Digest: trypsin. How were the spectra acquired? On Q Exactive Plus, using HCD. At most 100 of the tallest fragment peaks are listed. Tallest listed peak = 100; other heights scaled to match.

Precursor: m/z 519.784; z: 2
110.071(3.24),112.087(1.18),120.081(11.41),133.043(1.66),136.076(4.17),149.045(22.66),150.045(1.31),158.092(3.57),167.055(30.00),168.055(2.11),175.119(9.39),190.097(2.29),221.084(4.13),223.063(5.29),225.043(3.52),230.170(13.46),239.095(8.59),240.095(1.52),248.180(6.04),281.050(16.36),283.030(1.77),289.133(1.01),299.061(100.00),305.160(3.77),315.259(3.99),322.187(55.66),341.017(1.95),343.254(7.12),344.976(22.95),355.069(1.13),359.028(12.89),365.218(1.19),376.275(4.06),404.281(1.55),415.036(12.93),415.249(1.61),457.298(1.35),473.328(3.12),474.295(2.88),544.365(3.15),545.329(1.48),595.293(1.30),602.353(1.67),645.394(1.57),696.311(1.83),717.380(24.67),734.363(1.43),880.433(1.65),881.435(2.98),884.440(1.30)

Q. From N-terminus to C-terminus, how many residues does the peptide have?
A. Residues: 7.

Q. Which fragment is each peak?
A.
ion	m/z
y1 +R	175.12
y2 +F	322.19
y6	696.31
b1 +(+229.16)-I	343.25
b2 +M	474.30
b3 +A	545.33
b4 +G	602.35
b5 +D	717.38
y1-NH3	158.09
y2-NH3	305.16
a1	315.26
immonium R-NH3	112.09
immonium F	120.08
whole tag	230.17

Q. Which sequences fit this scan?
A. (+229.16)-IMAGDFR (prob. 99%)